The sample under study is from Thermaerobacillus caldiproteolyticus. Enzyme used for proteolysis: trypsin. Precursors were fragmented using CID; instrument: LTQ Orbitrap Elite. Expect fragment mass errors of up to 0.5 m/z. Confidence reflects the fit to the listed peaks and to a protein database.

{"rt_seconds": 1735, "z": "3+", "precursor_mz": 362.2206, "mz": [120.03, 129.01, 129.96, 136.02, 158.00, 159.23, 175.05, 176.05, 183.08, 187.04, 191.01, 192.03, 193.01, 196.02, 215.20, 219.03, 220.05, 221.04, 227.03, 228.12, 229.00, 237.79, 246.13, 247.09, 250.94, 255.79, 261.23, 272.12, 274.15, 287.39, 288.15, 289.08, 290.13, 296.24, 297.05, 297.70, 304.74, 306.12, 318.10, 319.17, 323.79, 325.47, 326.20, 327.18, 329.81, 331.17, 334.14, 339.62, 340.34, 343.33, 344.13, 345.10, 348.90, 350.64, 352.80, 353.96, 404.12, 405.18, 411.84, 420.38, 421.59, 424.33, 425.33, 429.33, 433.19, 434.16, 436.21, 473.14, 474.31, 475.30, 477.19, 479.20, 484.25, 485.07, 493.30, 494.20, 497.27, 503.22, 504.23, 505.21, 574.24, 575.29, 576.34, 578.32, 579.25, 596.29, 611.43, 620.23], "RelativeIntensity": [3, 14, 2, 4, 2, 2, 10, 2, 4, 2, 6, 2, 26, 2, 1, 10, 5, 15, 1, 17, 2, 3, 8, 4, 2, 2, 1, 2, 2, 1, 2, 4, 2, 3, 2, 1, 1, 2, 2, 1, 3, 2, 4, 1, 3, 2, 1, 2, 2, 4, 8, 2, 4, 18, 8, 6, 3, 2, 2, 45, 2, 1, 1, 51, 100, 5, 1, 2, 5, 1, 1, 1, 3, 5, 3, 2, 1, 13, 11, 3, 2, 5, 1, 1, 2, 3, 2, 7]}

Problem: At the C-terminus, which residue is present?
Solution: R (arginine).

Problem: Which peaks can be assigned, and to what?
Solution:
- y1, 175.05
- y4, 474.31
- y5, 575.29
- y8++, 429.33
- b2, 228.12
- b6, 611.43
- y3-NH3, 344.13
- y8-H2O++, 420.38
- y4 isotope, 475.30
- y5 isotope, 576.34

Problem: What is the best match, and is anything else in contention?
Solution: {"VKPGQTISVR": 0.99}